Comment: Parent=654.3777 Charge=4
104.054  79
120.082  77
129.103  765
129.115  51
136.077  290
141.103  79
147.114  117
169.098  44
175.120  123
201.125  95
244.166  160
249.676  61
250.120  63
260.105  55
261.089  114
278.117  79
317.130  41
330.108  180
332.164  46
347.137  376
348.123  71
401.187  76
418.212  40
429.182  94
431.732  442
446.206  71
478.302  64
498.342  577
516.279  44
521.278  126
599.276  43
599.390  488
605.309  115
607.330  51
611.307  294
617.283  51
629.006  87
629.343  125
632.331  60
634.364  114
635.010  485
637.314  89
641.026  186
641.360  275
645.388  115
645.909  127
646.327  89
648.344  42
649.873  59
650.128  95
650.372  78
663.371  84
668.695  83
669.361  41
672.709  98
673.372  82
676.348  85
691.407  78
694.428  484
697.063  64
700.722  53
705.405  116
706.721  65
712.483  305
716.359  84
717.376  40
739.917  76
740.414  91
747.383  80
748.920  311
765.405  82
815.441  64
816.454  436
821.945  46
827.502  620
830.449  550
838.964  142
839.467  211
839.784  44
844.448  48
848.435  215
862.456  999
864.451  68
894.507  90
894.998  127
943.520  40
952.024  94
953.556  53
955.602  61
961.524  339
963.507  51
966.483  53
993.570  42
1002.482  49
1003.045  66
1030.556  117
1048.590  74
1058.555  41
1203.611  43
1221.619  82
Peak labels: 175.120 = y(1) +R | 498.342 = y(4) +PLL | 249.676 = y(4)(2+) | 599.390 = y(5) +T | 712.483 = y(6) +I | 827.502 = y(7) +D | 955.602 = y(8) +K | 478.302 = y(8)(2+) | 641.026 = y(16)(3+) | 694.428 = b(6) | 705.405 = b(12)(2+) | 748.920 = b(13)(2+) +S | 830.449 = b(14)(2+) +Y | 894.507 = b(15)(2+) +K | 952.024 = b(16)(2+) +D | 635.010 = b(16)(3+) | 672.709 = b(17)(3+) +I | 1058.555 = y(18)-17(2+) | 839.467 = b(7)-18 | 739.917 = b(13)-18(2+) | 740.414 = b(13)-17(2+) | 821.945 = b(14)-17(2+) | 943.520 = b(16)-17(2+) | 649.873 = p-18(4+) | 650.128 = p-17(4+) | 129.115 = imm R | 136.077 = imm Y | 641.360 = y(16)(3+) isotope
Match: IRVIPDYPREGISYKDITPLLR, high
Calculated monoisotopic mass: 2613.4643 Da
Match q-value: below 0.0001
Precursor neutral mass: 2613.482 Da
Residues whose order the peaks leave open: I1-D6, Y7-I12, P19-L21

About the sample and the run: The sample was prepared from Desulfofundulus sp. TPOSR. Recorded for this sample: strain: TPOSR (DSM 110707); genome: GCF_011393055.1; material: cells; treatment: lactate (20 mM) as electron donor; time: mid-exponential phase. Digested with trypsin. How were the spectra acquired? On Orbitrap Exploris 480, using HCD.